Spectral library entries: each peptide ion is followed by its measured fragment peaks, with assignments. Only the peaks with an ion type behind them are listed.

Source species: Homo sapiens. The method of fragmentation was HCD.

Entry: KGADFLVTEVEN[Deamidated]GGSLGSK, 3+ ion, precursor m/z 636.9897
mz[147.113]=125 "y(1)+"
mz[183.113]=142 "VT-H2O internal"
mz[201.123]=213 "VT internal"
mz[213.087]=77 "TE-H2O internal"
mz[229.118]=55 "EV internal"
mz[231.097]=155 "TE internal"
mz[244.093]=76 "GAD internal"
mz[258.145]=43 "GSL internal"
mz[291.167]=253 "y(3)+"
mz[330.166]=44 "VTE internal"
mz[372.187]=57 "b(4)+"
mz[404.251]=56 "y(4)+"
mz[407.728]=161 "b(8)-H2O++"
mz[472.250]=194 "b(9)-H2O++"
mz[491.279]=55 "y(5)+"
mz[519.258]=124 "b(5)+"
mz[548.305]=122 "y(6)+"
mz[605.325]=328 "y(7)+"
mz[632.339]=398 "b(6)+"
mz[702.350]=56 "y(8)-H2O+"
mz[720.352]=1000 "y(8)+"
mz[731.410]=417 "b(7)+"
mz[814.440]=259 "b(8)-H2O+"
mz[849.396]=853 "y(9)+"
mz[930.460]=49 "y(10)-H2O+"
mz[943.484]=141 "b(9)-H2O+"
mz[948.474]=223 "y(10)+"
mz[961.500]=608 "b(9)+"
mz[1060.568]=182 "b(10)+"
Match probability: 99%